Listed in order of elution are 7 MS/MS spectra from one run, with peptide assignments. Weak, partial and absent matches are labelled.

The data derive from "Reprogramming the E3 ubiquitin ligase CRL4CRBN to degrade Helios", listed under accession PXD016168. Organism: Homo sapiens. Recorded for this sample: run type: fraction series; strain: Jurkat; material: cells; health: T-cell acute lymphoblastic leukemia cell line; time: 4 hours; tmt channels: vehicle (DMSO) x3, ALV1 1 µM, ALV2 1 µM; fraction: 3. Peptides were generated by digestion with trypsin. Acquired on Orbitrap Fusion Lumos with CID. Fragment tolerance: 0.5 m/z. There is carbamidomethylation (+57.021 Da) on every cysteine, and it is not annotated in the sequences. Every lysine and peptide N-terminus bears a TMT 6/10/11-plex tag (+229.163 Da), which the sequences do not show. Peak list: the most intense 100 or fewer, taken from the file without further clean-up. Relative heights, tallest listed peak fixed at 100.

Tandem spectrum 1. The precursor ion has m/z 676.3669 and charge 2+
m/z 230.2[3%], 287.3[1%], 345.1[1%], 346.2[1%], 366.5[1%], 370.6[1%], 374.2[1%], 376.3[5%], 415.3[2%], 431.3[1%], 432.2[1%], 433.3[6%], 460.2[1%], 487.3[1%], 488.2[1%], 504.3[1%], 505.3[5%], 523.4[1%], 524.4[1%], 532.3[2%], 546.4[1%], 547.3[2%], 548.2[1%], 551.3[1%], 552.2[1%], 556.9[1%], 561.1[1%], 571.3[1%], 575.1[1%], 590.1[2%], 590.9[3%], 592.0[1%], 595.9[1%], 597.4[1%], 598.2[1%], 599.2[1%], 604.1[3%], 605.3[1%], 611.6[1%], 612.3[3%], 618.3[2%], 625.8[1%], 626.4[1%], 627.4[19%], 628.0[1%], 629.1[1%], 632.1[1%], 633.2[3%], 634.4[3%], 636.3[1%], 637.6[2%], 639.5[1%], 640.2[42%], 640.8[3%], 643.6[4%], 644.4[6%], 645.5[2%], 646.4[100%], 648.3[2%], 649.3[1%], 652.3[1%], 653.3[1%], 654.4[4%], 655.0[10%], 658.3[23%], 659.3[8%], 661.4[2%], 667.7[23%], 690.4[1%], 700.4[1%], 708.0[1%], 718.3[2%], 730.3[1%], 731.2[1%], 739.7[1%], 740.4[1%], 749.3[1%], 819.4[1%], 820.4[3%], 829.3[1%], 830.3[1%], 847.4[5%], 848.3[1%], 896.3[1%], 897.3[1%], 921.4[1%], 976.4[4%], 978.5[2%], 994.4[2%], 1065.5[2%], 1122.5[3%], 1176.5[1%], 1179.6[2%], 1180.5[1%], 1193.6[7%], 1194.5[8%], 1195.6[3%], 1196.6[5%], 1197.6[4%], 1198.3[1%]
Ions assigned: 376.3 y1 +K, 505.3 y2 +E, 820.4 y4 +WE, 847.4 b6, 976.4 b7 +E, 848.3 b6 isotope
Plausible peptides:
* GSGTWEEK, probability 0.85
* other, probability 0.15
Modified residues: only the fixed ones; Calculated monoisotopic mass: 1350.7185 Da; Neutral mass: 1350.719 Da

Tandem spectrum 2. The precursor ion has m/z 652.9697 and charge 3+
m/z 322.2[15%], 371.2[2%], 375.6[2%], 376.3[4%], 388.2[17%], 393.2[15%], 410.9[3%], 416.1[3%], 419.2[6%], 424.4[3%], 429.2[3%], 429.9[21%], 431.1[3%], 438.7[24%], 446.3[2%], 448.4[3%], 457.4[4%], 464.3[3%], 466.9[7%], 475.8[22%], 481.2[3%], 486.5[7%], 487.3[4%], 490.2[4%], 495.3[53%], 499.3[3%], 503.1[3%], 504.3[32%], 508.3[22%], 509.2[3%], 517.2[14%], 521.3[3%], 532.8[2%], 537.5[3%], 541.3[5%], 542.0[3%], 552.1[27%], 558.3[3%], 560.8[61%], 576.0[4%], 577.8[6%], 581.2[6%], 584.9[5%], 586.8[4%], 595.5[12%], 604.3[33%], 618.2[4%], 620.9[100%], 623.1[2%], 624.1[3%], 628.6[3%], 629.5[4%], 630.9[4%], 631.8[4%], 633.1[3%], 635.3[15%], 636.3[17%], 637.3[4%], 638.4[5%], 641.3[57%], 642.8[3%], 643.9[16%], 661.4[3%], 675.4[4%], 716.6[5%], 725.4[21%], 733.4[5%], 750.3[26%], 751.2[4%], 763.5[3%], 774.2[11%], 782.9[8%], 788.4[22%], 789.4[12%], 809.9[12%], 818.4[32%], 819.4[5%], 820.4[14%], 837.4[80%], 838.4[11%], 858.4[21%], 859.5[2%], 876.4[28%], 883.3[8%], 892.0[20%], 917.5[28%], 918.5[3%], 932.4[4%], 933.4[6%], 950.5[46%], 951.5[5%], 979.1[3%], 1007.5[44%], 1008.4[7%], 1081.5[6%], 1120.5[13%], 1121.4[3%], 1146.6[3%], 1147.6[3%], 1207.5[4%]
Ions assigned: 322.2 y2 +FR, 393.2 y3 +A, 508.3 y4 +D, 636.3 y5 +Q, 750.3 y6 +N, 837.4 y7 +S, 950.5 y8 +L, 475.8 y8++, 1081.5 y9 +M, 541.3 y9++, 584.9 y10++ +S, 416.1 b2 +AD, 675.4 b5 +SN[Deamidated]G, 876.4 b7 +NS, 438.7 b7++, 1007.5 b8 +M, 504.3 b8++, 1120.5 b9 +L, 560.8 b9++, 1207.5 b10 +S, 604.3 b10++, 725.4 b12++ +NQ, 782.9 b13++ +D, 818.4 b14++ +A, 892.0 b15++ +F, 490.2 y4-H2O, 733.4 y6-NH3, 858.4 b7-H2O, 495.3 b8-H2O++, 595.5 b10-H2O++, 388.2 a2, 509.2 y4 isotope, 637.3 y5 isotope, 751.2 y6 isotope, 838.4 y7 isotope, 859.5 b7-H2O isotope, 951.5 y8 isotope, 1008.4 b8 isotope, 1121.4 b9 isotope
Plausible peptides:
* ADSN[Deamidated]GNSMLSNQDAFR, probability 0.95
Modified residues: deamidation on N4; Calculated monoisotopic mass: 1955.8846 Da; Neutral mass: 1955.887 Da

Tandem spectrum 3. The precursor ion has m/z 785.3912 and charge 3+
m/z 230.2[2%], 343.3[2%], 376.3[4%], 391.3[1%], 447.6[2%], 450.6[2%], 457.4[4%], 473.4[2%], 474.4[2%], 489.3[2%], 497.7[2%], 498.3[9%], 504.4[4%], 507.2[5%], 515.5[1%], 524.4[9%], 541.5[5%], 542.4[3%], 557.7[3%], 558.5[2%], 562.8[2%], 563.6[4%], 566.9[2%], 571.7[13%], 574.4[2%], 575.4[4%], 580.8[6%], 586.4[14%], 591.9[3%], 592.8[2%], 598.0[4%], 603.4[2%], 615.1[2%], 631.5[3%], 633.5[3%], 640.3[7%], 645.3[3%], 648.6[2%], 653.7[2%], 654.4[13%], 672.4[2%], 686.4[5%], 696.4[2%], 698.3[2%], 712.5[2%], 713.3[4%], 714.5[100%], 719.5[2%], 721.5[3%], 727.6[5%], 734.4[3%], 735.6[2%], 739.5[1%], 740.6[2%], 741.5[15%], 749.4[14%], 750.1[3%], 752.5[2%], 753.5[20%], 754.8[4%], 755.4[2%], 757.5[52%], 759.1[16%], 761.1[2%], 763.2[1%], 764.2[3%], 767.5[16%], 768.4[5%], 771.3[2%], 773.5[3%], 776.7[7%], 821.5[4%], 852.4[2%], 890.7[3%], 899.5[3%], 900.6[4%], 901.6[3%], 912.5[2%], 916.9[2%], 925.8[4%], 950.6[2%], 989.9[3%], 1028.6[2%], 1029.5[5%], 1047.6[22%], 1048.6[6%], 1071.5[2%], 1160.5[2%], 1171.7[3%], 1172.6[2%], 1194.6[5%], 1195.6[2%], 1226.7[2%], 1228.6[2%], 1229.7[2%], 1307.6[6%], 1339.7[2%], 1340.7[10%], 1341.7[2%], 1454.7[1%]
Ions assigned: 376.3 y1 +K, 504.4 y2 +Q, 633.5 y3 +E, 734.4 y4 +T, 821.5 y5 +S, 1047.6 y7 +PE, 524.4 y7++, 1194.6 y8 +F, 598.0 y8++, 890.7 y13++, 575.4 b3 +DDN[Deamidated], 712.5 b4 +H, 1160.5 b8, 580.8 b8++, 1307.6 b9 +F, 654.4 b9++, 767.5 b11++ +PE, 989.9 b15++, 1029.5 y7-H2O, 498.3 b7-H2O++, 571.7 b8-H2O++, 1048.6 y7 isotope, 1195.6 y8 isotope
Plausible peptides:
* DDN[Deamidated]HSLTFFPESTEQK, probability 0.90
Modified residues: deamidation on N3; Calculated monoisotopic mass: 2353.1480 Da; Neutral mass: 2353.152 Da

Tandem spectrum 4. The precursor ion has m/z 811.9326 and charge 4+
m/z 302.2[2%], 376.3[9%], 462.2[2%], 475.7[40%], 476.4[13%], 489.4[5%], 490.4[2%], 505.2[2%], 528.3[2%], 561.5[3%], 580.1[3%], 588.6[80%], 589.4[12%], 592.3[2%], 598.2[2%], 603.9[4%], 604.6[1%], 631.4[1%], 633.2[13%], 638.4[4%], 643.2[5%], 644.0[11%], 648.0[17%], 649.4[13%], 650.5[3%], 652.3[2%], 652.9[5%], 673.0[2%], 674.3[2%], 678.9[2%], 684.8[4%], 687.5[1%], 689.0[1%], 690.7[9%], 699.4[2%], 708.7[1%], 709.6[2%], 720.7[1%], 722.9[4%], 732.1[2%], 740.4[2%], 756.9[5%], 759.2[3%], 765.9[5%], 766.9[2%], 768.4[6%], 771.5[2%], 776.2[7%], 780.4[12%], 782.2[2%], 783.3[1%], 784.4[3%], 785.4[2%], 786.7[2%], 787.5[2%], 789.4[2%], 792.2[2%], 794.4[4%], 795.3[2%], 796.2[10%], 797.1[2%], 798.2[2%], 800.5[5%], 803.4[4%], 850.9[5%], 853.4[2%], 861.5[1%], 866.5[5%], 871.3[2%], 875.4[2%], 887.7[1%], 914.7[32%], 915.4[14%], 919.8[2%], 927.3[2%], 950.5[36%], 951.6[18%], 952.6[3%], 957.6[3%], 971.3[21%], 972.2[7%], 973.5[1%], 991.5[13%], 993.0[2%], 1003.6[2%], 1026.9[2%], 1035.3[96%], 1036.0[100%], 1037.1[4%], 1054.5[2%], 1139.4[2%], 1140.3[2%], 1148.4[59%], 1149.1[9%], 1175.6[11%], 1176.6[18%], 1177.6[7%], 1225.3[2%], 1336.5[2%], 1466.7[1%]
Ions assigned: 376.3 y1 +K, 489.4 y2 +I, 649.4 y3 +C, 796.2 y4 +F, 950.5 y6 +PG, 475.7 y6++, 1175.6 y8 +PQ, 588.6 y8++, 644.0 b9++, 756.9 b11++ +PE, 850.9 b13++ +ST, 914.7 b14++ +Q, 1035.3 b16++ +IQ, 1148.4 b18++ +PQ, 971.3 b15++ or y15-H2O++, 490.4 y2 isotope, 650.5 y3 isotope, 797.1 y4 isotope, 951.6 y6 isotope
Plausible peptides:
* ELQQ[Deamidated]AQTTRPESTQIQPQPGFCIK, probability 0.35
* ELQ[Deamidated]QAQTTRPESTQIQPQPGFCIK, probability 0.30
* ELQQAQ[Deamidated]TTRPESTQIQPQPGFCIK, probability 0.15
* ELQQAQTTR[Deamidated]PESTQIQPQPGFCIK, probability 0.05
Localization is not certain.
Neutral mass: 3243.701 Da

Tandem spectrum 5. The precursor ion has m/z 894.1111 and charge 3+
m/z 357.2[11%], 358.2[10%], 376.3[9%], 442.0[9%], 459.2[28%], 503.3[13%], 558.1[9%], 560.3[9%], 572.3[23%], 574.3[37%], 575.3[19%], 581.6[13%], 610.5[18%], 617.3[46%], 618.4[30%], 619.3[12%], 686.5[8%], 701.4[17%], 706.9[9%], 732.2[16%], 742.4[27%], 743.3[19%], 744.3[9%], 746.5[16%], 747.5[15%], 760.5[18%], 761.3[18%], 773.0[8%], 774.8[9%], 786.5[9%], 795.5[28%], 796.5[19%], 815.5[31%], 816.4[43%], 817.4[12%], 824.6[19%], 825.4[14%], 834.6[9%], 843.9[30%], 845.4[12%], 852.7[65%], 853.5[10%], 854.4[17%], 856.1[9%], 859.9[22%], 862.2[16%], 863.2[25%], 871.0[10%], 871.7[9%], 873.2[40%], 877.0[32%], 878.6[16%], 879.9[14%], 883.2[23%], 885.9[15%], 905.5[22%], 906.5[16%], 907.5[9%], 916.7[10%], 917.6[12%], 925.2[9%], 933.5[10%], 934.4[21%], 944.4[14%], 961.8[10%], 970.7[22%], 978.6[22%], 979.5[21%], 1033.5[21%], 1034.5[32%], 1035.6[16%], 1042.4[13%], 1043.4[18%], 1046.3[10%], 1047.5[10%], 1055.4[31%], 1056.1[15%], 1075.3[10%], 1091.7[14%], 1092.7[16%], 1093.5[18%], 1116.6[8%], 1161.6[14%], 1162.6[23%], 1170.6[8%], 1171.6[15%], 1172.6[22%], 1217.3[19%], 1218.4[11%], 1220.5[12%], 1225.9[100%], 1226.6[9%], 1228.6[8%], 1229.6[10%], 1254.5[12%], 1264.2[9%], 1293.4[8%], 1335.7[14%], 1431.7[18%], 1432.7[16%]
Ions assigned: 459.2 y4, 572.3 y5 +L, 701.4 y6 +E, 815.5 y7 +N, 978.6 y8 +Y, 1091.7 y9 +L, 760.5 y13++, 824.6 y14++ +Q, 503.3 b3 +SAD, 574.3 b4 +A, 742.4 b6 +PA, 905.5 b7 +Y, 1033.5 b8 +Q, 1161.6 b9 +Q, 795.5 b13++, 933.5 b15++ +LY, 1055.4 b17++ +NE, 575.3 b4 isotope, 906.5 b7 isotope
Plausible peptides:
* SADAPAYQQGQN[Deamidated]QLYNELNLGR, probability 0.35
* SADAPAYQQGQNQ[Deamidated]LYNELNLGR, probability 0.30
* SADAPAYQQGQNQLYN[Deamidated]ELNLGR, probability 0.15
* SADAPAYQQGQ[Deamidated]NQLYNELNLGR, probability 0.10
* other, probability 0.10
Localization is not certain.
Neutral mass: 2679.311 Da

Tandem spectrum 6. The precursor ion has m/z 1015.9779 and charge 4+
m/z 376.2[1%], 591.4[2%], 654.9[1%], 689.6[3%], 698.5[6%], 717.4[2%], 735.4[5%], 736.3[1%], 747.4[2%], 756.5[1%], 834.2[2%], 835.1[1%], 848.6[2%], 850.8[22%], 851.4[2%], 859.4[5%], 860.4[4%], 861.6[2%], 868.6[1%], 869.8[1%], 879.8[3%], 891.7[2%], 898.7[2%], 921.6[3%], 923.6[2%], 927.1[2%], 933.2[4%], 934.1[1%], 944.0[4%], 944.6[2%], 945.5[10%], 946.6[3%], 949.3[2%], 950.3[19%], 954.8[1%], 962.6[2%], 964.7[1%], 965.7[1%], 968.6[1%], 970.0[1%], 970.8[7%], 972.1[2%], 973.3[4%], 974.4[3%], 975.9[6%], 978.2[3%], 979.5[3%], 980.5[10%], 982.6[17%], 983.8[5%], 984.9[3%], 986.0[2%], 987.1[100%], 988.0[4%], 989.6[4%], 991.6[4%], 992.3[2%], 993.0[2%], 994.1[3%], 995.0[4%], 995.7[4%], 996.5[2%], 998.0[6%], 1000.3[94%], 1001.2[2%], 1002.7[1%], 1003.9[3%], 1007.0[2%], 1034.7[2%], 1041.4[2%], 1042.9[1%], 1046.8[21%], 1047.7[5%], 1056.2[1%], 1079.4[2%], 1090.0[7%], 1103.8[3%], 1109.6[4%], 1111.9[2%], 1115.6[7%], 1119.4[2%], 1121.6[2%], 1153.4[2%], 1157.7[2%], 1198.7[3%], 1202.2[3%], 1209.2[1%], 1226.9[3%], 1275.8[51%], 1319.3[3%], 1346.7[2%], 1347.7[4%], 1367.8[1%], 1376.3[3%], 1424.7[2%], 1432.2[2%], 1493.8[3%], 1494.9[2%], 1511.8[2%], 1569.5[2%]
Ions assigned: 1090.0 y19++, 1226.9 y22++ +GGC, 1275.8 y23++ +P, 850.8 y23+++, 1319.3 y24++ +S, 1347.7 y25++ +G, 1376.3 y26++ +G, 950.3 y27+++ +P, 945.5 b7, 1046.8 b8 +T, 1511.8 b13, 1115.6 b9-H3PO4, 1493.8 b13-H2O, 1034.7 b20-H3PO4++, 1000.3 y28-NH3+++ or y28-H2O+++, 946.6 b7 isotope, 1047.7 b8 isotope, 1494.9 b13-H2O isotope
Plausible peptides:
* FTLGSPLTS[Phospho]PGGSPGGCPGEETWHQQYGLGHSLSPR, probability 0.85
* other, probability 0.15
Modified residues: phosphorylation on S9; Calculated monoisotopic mass: 4059.8778 Da; Neutral mass: 4059.882 Da

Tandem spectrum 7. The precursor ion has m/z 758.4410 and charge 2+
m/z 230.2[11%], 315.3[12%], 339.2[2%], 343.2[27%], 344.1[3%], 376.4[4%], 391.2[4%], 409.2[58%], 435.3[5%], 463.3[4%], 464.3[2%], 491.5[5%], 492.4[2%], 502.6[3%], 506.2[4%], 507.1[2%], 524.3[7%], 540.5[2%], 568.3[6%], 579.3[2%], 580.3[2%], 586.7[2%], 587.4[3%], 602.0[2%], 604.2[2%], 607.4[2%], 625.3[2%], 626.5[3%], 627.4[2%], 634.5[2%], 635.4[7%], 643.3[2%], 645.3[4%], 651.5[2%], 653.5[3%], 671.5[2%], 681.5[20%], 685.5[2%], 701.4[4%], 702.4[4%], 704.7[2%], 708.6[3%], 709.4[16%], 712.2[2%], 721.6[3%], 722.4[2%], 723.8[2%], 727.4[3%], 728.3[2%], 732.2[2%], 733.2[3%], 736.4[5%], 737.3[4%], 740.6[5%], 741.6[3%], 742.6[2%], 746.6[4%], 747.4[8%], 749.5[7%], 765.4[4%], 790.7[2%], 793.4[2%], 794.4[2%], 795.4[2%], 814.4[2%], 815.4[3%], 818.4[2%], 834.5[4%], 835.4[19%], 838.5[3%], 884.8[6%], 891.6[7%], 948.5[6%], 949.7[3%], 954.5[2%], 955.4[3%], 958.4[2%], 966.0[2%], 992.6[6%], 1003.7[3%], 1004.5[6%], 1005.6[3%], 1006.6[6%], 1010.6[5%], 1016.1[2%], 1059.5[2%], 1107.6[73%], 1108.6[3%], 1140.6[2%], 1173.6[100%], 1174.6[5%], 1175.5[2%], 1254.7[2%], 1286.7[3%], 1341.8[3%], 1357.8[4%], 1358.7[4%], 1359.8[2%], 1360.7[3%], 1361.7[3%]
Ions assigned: 409.2 y3 +FSR, 524.3 y4 +N[Deamidated], 835.4 y7 +PIT, 948.5 y8 +L, 1173.6 y10 +PQ, 343.2 b1 +L, 568.3 b3 +PQ, 681.5 b4 +L, 891.6 b6 +PI, 992.6 b7 +T, 1107.6 b8 +N[Deamidated], 1254.7 b9 +F, 1341.8 b10 +S, 391.2 y3-H2O, 506.2 y4-H2O, 818.4 y7-NH3, 315.3 a1, 653.5 a4, 1108.6 b8 isotope, 1174.6 y10 isotope
Plausible peptides:
* LPQLPITN[Deamidated]FSR, probability 0.99
Modified residues: deamidation on N8; Calculated monoisotopic mass: 1514.8660 Da; Neutral mass: 1514.867 Da